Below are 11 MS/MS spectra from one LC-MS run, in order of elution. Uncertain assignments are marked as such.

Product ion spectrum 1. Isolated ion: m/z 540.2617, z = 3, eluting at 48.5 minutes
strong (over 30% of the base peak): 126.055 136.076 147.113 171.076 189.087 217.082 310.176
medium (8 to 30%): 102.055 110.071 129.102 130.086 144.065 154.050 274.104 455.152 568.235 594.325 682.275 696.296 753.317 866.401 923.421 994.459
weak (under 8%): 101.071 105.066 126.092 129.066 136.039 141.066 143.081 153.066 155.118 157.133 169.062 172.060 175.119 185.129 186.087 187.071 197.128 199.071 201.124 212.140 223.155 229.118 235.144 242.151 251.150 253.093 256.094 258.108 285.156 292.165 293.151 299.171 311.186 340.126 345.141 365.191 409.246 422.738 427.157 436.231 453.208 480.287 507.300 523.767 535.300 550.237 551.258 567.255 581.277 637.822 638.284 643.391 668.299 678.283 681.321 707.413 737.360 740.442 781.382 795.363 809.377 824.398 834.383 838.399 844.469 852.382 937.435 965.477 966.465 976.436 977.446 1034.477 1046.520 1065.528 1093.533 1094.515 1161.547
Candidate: SEGALDSDHINAVYK (very strong, 99%)
Chemical formula: C69H107N19O26
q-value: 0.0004
What each peak is: internal-GA-CO at 101.071, imm. E at 102.055, imm. H at 110.071, internal-GA at 129.066, y1-H2O+ at 129.102, y1-NH3+ at 130.086, imm. Y at 136.076, y1+ at 147.113, internal-AL-CO at 157.133, internal-EG-H2O at 169.062, internal-AL at 185.129, internal-NA at 186.087, internal-EG at 187.071, a2+ at 189.087, b2-H2O+ at 199.071, internal-LD-CO at 201.124, b2+ at 217.082, internal-HI-CO at 223.155, internal-LD at 229.118, internal-GAL at 242.151, internal-HI at 251.150, internal-DH at 253.093, b3-H2O+ at 256.094, internal-EGA at 258.108, b3+ at 274.104, internal-NAV at 285.156, y2-H2O+ at 292.165, y2-NH3+ at 293.151, internal-INA at 299.171, y2+ at 310.176, internal-SDH at 340.126, b4+ at 345.141, internal-HIN at 365.191, y3+ at 409.246, y7++ at 422.738, internal-HINA at 436.231, internal-SDHI at 453.208, internal-DSDH at 455.152, y4+ at 480.287, y9++ at 523.767, y10++ at 581.277, y5+ at 594.325, y11++ at 637.822, y6+ at 707.413, y7+ at 844.469, y9+ at 1046.520, y10+ at 1161.547

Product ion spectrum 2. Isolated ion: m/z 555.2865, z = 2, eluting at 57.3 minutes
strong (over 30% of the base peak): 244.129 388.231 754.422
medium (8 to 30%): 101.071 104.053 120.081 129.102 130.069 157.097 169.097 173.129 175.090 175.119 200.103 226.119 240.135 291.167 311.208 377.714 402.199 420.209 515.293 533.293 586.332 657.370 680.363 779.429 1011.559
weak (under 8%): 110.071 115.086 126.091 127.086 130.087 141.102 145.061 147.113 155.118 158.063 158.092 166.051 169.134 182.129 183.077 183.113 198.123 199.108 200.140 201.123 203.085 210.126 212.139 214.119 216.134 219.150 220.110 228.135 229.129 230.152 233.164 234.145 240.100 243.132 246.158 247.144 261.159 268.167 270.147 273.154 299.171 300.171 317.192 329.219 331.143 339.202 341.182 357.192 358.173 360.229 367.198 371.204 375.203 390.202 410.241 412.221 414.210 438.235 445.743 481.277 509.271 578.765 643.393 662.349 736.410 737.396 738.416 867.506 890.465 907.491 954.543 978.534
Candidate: MAQVFLEGSK (very strong, 99%)
Chemical formula: C49H80N12O15S
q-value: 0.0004
What each peak is: imm. Q at 101.071, imm. M at 104.053, imm. F at 120.081, y1-H2O+ at 129.102, y1-NH3+ at 130.087, y1+ at 147.113, a2+ at 175.090, b2+ at 203.085, y2-H2O+ at 216.134, y2+ at 234.145, y3-H2O+ at 273.154, y3+ at 291.167, internal-AQV at 299.171, b3+ at 331.143, internal-VFL at 360.229, internal-QVF at 375.203, internal-FLE at 390.202, y4-H2O+ at 402.199, y4+ at 420.209, y5+ at 533.293, y6-H2O+ at 662.349, y6+ at 680.363, y7+ at 779.429, y8-NH3+ at 890.465, y8+ at 907.491, y9+ at 978.534

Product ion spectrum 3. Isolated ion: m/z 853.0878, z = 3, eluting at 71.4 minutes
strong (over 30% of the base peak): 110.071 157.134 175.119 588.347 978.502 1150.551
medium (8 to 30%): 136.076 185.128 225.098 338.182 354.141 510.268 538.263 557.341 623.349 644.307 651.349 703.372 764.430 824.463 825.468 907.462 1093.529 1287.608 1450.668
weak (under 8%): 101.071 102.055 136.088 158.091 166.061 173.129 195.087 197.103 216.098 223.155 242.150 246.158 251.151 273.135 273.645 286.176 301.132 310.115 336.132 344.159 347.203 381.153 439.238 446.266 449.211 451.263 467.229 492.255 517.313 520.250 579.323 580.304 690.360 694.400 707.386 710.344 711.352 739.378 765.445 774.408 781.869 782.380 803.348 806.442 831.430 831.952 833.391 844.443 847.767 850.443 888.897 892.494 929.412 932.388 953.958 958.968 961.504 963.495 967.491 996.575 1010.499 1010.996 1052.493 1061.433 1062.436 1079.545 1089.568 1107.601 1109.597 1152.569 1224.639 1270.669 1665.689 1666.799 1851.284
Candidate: ALESHLLQSQYHGDAGFDAAVTAR (very strong, 99%)
Chemical formula: C111H169N33O37
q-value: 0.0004
What each peak is: imm. Q at 101.071, imm. E at 102.055, imm. H at 110.071, imm. Y at 136.076, a2+ at 157.134, y1-NH3+ at 158.091, y1+ at 175.119, b2+ at 185.128, internal-HG at 195.087, internal-SH-CO at 197.103, internal-QS at 216.098, internal-HL-CO at 223.155, internal-SH at 225.098, internal-LQ at 242.150, y2+ at 246.158, internal-HL at 251.151, internal-YH-CO at 273.135, a3+ at 286.176, internal-YH at 301.132, internal-HGD at 310.115, internal-ESH-H2O at 336.132, internal-SHL at 338.182, internal-QSQ at 344.159, y3+ at 347.203, internal-ESH at 354.141, internal-HGDA at 381.153, y4+ at 446.266, internal-LESH at 467.229, a5+ at 510.268, y5+ at 517.313, b5-H2O+ at 520.250, b5+ at 538.263, y6+ at 588.347, a6+ at 623.349, y13++ at 644.307, b6+ at 651.349, y7+ at 703.372, b7+ at 764.430, b14-NH3++ at 781.869, y16++ at 833.391, y8+ at 850.443, y17-NH3++ at 888.897, b8+ at 892.494, y9+ at 907.462, y18++ at 953.958, b9-H2O+ at 961.504, y10+ at 978.502, y19++ at 1010.499, y19++ isotope at 1010.996, b10-H2O+ at 1089.568, y11+ at 1093.529, y12+ at 1150.551, y13+ at 1287.608, y14+ at 1450.668

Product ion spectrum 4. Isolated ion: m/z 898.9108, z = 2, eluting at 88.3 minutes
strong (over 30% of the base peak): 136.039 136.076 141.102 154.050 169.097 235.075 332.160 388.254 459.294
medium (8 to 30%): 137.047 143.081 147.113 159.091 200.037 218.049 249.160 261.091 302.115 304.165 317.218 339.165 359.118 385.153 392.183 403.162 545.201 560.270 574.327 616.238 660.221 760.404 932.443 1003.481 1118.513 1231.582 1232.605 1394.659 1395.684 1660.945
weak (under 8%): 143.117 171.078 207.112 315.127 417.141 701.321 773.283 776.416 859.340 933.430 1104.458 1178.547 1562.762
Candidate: SM(ox)PAYLDAGDWDAAGIK (very strong, 99%)
Chemical formula: C79H117N19O27S
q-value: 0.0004
What each peak is: imm. Y at 136.076, y1+ at 147.113, imm. W at 159.091, b2-CH4SO+ at 171.078, b2+ at 235.075, internal-DAAG at 315.127, y3+ at 317.218, internal-PAY at 332.160, b4-CH4SO+ at 339.165, internal-DAGD at 359.118, b4-H2O+ at 385.153, y4+ at 388.254, internal-YLD at 392.183, b4+ at 403.162, internal-DWD at 417.141, y5+ at 459.294, internal-PAYLD at 560.270, y6+ at 574.327, y7+ at 760.404, y9+ at 932.443, y10+ at 1003.481, y11+ at 1118.513, y12+ at 1231.582, y13+ at 1394.659, y15+ at 1562.762

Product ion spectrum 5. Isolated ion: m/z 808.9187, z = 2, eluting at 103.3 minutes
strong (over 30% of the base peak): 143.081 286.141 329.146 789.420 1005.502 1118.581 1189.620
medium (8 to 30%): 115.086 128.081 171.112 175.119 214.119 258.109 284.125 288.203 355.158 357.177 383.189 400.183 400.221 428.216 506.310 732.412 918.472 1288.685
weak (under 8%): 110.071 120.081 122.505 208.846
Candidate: AAADVAISEGPEAFLR (weak, 50%); alternatively AAADVALSEGPEAFLR (weak, 50%)
What each peak is for the first candidate: a2+ at 115.086, imm. F at 120.081, b2+ at 143.081, internal-VA at 171.112, y1+ at 175.119, b3+ at 214.119, internal-AAD at 258.109, internal-EGP at 284.125, internal-ADV at 286.141, y2+ at 288.203, b4+ at 329.146, internal-AADV at 357.177, a5+ at 400.221, b5+ at 428.216, y4+ at 506.310, y6+ at 732.412, y7+ at 789.420, y8+ at 918.472, y9+ at 1005.502, y10+ at 1118.581, y11+ at 1189.620, y12+ at 1288.685

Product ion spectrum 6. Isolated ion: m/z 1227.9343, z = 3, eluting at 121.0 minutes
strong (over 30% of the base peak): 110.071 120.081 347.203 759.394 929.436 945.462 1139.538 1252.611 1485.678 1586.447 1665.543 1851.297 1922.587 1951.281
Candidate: VSFETGMTELGGHALFLGPEDIQLGHGEPLSDTAR (weak, 60%); alternatively other (weak, 40%)
What each peak is: imm. H at 110.071, imm. F at 120.081, y3+ at 347.203, y7+ at 759.394, y9+ at 945.462, y11+ at 1139.538, y12+ at 1252.611

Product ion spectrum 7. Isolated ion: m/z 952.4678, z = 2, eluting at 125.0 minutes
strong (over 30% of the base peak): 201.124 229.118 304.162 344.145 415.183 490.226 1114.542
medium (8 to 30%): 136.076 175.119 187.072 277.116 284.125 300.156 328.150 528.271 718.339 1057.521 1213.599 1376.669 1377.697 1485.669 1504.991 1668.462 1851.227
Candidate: DLDALYVGPEILDADER (very strong, 99%)
Chemical formula: C83H130N20O31
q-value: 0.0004
What each peak is: imm. Y at 136.076, y1+ at 175.119, internal-DA at 187.072, a2+ at 201.124, b2+ at 229.118, internal-GPE at 284.125, internal-LDA at 300.156, y2+ at 304.162, b3+ at 344.145, b4+ at 415.183, y4+ at 490.226, b5+ at 528.271, y6+ at 718.339, y9+ at 1057.521, y10+ at 1114.542, y11+ at 1213.599, y12+ at 1376.669

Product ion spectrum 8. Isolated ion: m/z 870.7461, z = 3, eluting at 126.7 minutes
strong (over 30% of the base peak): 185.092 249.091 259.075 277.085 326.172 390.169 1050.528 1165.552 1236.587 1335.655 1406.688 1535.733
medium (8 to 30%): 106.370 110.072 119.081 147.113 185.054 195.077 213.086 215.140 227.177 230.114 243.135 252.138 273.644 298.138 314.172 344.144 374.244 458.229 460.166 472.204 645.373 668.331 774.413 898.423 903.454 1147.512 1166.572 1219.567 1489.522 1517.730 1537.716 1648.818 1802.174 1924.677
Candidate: M(ox)ELTQDDLLEAVADFEERDNLK (very strong, 99%)
Chemical formula: C110H176N28O43S
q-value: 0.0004
What each peak is: y1+ at 147.113, b2-CH4SO+ at 213.086, internal-LT at 215.140, internal-LL at 227.177, internal-TQ at 230.114, internal-EL at 243.135, a2+ at 249.091, b2-H2O+ at 259.075, b2+ at 277.085, internal-LEA at 314.172, b3-CH4SO+ at 326.172, internal-DDL at 344.144, y3+ at 374.244, b3+ at 390.169, internal-LTQD at 458.229, internal-TQDD at 460.166, internal-QDDL at 472.204, y5+ at 645.373, y11++ at 668.331, y6+ at 774.413, y7+ at 903.454, y8+ at 1050.528, y9+ at 1165.552, y10-NH3+ at 1219.567, y10+ at 1236.587, y11+ at 1335.655, y12+ at 1406.688, y13-H2O+ at 1517.730, y13+ at 1535.733, y14+ at 1648.818

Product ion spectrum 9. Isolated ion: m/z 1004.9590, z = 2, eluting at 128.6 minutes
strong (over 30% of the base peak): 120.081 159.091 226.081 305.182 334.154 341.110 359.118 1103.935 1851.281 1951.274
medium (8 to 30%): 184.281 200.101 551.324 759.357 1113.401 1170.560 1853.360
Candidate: ENDFWFYEGAAQFVTGK (strong, 90%)
Chemical formula: C95H125N21O28
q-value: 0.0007
What each peak is: imm. F at 120.081, imm. W at 159.091, internal-AQ at 200.101, b2-H2O+ at 226.081, y3+ at 305.182, internal-FW at 334.154, b3-H2O+ at 341.110, b3+ at 359.118, y5+ at 551.324, y11+ at 1170.560

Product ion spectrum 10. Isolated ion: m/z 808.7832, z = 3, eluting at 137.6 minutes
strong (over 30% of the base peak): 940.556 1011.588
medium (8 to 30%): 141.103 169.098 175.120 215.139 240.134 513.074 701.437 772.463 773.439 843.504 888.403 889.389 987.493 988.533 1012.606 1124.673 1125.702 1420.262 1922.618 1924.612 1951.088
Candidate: ELSQSEVDVLSLIAPAASINIVR (strong, 90%)
Chemical formula: C106H182N28O36
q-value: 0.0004
What each peak is: internal-AP-CO at 141.103, internal-AP at 169.098, y1+ at 175.120, a2+ at 215.139, internal-APA at 240.134, y6+ at 701.437, y7+ at 772.463, y8+ at 843.504, b8+ at 888.403, y9+ at 940.556, y10+ at 1011.588, y11+ at 1124.673

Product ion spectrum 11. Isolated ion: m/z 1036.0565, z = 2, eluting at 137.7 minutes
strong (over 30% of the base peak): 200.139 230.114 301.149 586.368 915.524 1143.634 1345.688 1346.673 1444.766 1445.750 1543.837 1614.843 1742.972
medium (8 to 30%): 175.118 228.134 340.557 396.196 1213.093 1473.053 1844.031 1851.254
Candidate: NITGAAVVSDLDSIEAAVLGR (strong, 90%)
Chemical formula: C88H151N25O32
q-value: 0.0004
What each peak is: y1+ at 175.118, a2+ at 200.139, b2+ at 228.134, internal-TGA at 230.114, internal-TGAA at 301.149, y6+ at 586.368, y9+ at 915.524, y11+ at 1143.634, y13+ at 1345.688, y14+ at 1444.766, y15+ at 1543.837, y16+ at 1614.843

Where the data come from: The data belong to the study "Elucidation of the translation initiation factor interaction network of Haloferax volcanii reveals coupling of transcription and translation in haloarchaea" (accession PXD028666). Derived from Haloferax volcanii. The study maps the protein-protein interaction network of archaeal translation initiation factors and RNA polymerase subunits in Haloferax volcanii. N-terminally His6-tagged baits were overproduced in deletion or wild-type strains, affinity isolated under high salt, and co-isolated proteins identified by LC-MS/MS, with DHFR-overproducing and empty-vector strains as negative controls, in three biological replicates. Nickel-chelating Sepharose affinity eluates dialyzed, trypsin digested, C18 desalted; nanoLC on 50 cm C18 column, Orbitrap Velos Pro, data-dependent CID or HCD MS/MS; Proteome Discoverer SEQUEST search. Sample details: material: cytoplasmic extract, nickel affinity eluate; extract: His6-tag co-affinity isolation, tryptic digest. enzyme=trypsin. For these measurements the instrument was LTQ Orbitrap Velos and fragmentation was done by HCD.